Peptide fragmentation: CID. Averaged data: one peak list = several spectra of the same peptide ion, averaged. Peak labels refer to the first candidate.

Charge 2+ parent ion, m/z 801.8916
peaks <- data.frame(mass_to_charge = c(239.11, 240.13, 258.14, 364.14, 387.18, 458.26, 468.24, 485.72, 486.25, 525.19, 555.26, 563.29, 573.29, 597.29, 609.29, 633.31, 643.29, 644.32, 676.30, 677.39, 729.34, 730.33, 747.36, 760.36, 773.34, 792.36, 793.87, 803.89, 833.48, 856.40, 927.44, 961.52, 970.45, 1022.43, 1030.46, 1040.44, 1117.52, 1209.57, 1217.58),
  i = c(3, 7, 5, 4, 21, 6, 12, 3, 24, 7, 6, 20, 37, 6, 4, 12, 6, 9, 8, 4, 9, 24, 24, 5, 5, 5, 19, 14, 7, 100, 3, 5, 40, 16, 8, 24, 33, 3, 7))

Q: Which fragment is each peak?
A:
- y5, 573.29
- y6 +A, 644.32
- y8 +PD, 856.40
- y9 +N, 970.45
- y9^2, 485.72
- y10 +F, 1117.52
- b3 +GSL, 258.14
- b4 +E, 387.18
- b5 +V, 486.25
- b6 +F, 633.31
- b7 +N, 747.36
- b10 +PDA, 1030.46
- b3-18, 240.13
- b5-18, 468.24
- b7-18, 729.34
- b7-17, 730.33
- b12-17, 1209.57
- a5, 458.26

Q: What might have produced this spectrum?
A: GSLEVFNPDAPVSDR
Conf.: 0.99

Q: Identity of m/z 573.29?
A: m/z 573.29 = y5; the last 5 residues (PVSDR), charge 1+.

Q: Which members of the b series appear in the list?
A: b3, b4, b5, b6, b7 and b10.